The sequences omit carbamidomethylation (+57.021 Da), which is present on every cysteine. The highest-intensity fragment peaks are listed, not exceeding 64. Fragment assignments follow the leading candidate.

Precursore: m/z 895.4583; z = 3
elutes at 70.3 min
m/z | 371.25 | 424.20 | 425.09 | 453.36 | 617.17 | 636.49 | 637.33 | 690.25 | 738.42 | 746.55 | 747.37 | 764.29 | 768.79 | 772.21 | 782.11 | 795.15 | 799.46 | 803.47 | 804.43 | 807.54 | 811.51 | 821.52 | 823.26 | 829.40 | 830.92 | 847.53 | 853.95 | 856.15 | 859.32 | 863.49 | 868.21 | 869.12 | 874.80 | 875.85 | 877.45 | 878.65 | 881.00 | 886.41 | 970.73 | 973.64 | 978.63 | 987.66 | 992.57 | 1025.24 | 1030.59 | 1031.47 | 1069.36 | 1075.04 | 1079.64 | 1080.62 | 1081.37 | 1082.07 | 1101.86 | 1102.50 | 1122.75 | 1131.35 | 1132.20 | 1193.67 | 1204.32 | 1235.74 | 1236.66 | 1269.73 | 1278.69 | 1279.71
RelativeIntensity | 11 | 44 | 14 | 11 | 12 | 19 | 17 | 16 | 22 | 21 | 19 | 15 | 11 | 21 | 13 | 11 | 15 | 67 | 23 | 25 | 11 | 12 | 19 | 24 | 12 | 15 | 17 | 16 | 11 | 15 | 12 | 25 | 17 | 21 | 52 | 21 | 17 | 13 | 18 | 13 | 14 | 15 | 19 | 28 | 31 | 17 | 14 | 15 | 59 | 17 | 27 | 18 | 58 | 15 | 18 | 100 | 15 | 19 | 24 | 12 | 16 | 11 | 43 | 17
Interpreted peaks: y3 = 424.20, y5 = 636.49, y7 = 877.45, y8 = 992.57, y9 = 1079.64, y14++ = 782.11, b11 = 1193.67, b13++ = 690.25, b15++ = 803.47, b19++ = 1025.24, b21++ = 1131.35, y19-H2O++ = 1030.59, y13++ or y6-H2O = 746.55, y3 13C = 425.09, y7 13C = 878.65, y9 13C = 1080.62
Top candidate: M[+15.9949]IAM[+15.9949]KNATDNAGELISDLQLVYNK [0.99]
Elemental formula: C114H190N30O40S2 | Theoretical neutral mass: 2683.3197 Da | Matched intensity: 39% | Bond coverage: 8 of 23 | Neutral mass: 2683.353 Da | Order taken from the database: M1-N10, G12-E13, L18-Q19, L20-V21, Y22-K24

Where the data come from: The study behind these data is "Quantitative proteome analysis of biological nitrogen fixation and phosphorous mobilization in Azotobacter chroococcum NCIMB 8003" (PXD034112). The sample: organism: Azotobacter chroococcum; strain: NCIMB 8003; material: cells. The peptides result from digestion with trypsin. Instrument: Orbitrap Fusion, CID. Fragment masses are of low resolution, good to about 0.5 m/z.